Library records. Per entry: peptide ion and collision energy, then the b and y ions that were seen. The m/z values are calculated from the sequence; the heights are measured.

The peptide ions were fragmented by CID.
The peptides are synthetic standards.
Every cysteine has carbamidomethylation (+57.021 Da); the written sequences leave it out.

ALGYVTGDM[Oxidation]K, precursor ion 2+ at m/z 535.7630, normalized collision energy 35
185.128	140	b2
242.150	90	b3
294.148	100	y2
405.213	200	b4
409.175	50	y3
415.192	10	y7^2
443.702	180	y8^2
466.197	260	y4
500.244	100	y9^2
504.282	430	b5
567.244	629	y5
605.329	120	b6
662.351	30	b7
666.313	719	y6
777.378	90	b8
829.376	140	y7
886.398	999	y8
924.413	30	b9

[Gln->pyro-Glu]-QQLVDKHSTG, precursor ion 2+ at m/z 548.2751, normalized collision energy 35
177.087	30	y2
240.098	300	b2
264.119	40	y3
265.140	10	y5^2
348.190	10	b6^2
353.182	999	b3
372.188	90	y7^2
401.178	180	y4
416.719	280	b7^2
428.730	230	y8^2
452.250	280	b4
460.235	380	b8^2
492.759	220	y9^2
510.759	210	b9^2
529.273	440	y5
567.277	70	b5
644.300	969	y6
695.372	20	b6
743.368	340	y7
832.431	80	b7
856.452	60	y8
919.463	110	b8

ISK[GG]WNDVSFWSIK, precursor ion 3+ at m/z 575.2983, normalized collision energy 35
201.123	20	b2
340.692	30	y5^2
347.229	40	y3
372.195	20	b5^2
384.208	50	y6^2
429.709	180	b6^2
433.742	50	y7^2
443.261	30	b3
479.243	370	b7^2
491.256	20	y8^2
522.759	50	b8^2
533.308	100	y4
548.277	30	y9^2
596.293	20	b9^2
629.341	40	b4
641.317	40	y10^2
680.377	160	y5
689.333	20	b10^2
732.849	20	b11^2
743.383	30	b5
762.386	150	y11^2
767.409	999	y6
789.391	10	b12^2
805.902	80	y12^2
858.410	100	b6
866.477	70	y7
957.479	30	b7
981.504	20	y8

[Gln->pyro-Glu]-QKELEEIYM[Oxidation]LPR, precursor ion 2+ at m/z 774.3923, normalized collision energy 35
240.134	60	b2
272.172	160	y2
369.177	100	b3
370.677	10	b6^2
385.256	140	y3
469.244	10	y7^2
482.261	150	b4
532.291	250	y4
533.766	50	y8^2
611.304	150	b5
638.810	40	b10^2
695.354	999	y5
740.346	130	b6
808.439	539	y6
853.430	280	b7
937.481	789	y7
1016.494	100	b8
1066.524	460	y8
1163.529	80	b9
1179.608	160	y9
1276.613	140	b10
1308.650	90	y10